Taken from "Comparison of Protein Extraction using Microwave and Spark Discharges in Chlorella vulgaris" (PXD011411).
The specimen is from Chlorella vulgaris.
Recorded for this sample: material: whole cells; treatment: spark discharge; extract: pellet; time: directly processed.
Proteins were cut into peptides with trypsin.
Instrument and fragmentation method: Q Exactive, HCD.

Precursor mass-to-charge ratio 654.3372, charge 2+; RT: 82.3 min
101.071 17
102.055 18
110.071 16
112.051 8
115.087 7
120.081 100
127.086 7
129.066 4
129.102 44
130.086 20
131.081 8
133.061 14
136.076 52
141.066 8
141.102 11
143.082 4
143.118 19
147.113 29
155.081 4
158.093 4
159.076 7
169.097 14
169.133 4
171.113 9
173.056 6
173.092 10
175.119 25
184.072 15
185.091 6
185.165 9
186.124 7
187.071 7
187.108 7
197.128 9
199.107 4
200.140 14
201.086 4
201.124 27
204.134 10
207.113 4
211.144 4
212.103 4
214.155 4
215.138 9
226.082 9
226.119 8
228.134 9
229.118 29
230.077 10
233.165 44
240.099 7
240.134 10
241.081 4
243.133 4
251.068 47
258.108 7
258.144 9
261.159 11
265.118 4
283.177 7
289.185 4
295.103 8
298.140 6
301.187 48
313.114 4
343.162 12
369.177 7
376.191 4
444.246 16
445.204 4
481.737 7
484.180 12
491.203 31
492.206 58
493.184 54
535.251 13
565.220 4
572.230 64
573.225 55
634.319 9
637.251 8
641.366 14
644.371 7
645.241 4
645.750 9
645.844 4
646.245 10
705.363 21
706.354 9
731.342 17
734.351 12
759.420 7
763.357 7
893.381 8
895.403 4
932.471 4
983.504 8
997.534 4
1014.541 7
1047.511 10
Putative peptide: FLDNLAVSM(ox)PGK (very high)
Modified residues: oxidation on M9
Molecular formula: C58H94N14O18S
Explained intensity: 29%
Backbone bonds with an ion: 8 of 11
Residues the ladder does not order: F1-L2, N4-L5, S8-M9
What each peak is:
- 120.081: imm(F)
- 129.102: y1-H2O
- 130.086: y1-NH3
- 147.113: y1
- 186.124: y2-H2O
- 187.108: y2-NH3
- 204.134: y2
- 233.165: a2
- 240.134: int AVS-H2O
- 258.144: int AVS
- 261.159: b2
- 283.177: y3-H2O
- 301.187: y3
- 343.162: int LDN
- 376.191: b3
- 535.251: y5
- 634.319: y6
- 705.363: y7
- 932.471: y9
- 1047.511: y10